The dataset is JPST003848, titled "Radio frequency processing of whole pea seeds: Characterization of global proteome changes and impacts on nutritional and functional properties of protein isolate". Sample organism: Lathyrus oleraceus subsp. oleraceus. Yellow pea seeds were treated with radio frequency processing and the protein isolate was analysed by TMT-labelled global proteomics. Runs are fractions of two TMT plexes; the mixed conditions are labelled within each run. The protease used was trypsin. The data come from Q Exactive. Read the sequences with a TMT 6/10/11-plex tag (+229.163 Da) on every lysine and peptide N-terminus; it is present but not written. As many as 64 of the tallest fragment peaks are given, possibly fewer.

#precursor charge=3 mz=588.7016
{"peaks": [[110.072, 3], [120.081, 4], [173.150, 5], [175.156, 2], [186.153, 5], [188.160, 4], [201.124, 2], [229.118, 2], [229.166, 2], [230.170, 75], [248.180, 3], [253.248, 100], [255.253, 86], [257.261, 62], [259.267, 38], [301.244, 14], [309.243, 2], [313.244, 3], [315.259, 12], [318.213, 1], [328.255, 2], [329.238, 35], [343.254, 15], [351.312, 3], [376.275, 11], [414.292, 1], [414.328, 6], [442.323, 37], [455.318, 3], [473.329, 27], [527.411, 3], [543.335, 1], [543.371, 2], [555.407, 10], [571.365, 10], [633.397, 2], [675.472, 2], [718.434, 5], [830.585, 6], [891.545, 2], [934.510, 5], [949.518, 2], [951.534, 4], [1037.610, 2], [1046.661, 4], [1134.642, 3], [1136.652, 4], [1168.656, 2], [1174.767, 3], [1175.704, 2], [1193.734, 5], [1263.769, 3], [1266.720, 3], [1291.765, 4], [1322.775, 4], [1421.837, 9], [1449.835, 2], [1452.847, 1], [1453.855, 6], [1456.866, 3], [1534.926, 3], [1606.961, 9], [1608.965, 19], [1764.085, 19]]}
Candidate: IVEFSEKPK [very high]
Elemental formula: C74[13C]12H141N14[15N]3O21 | Calculated monoisotopic mass: 1763.0802 Da | Explained intensity: 37% | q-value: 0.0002 | Observed mass: 1763.083 Da | Residues the ladder does not order: S5-E6
Identified fragments: intact tag (230.17) | b2+ (442.32) | y2+ (473.33) | parent+ (1764.09) | b1+ (343.25) | a1+ (315.26) | y1+ (376.28) | b3+ (571.37) | y8+ (1421.84) | a2+ (414.33) | y3+ (830.59) | y6+ (1193.73) | b6+ (934.51) | b4+ (718.43) | y7+ (1322.78) | b7+ (1291.77) | imm. F (120.08) | y5+ (1046.66) | a7+ (1263.77) | y2-H2O+ (455.32) | a3+ (543.37)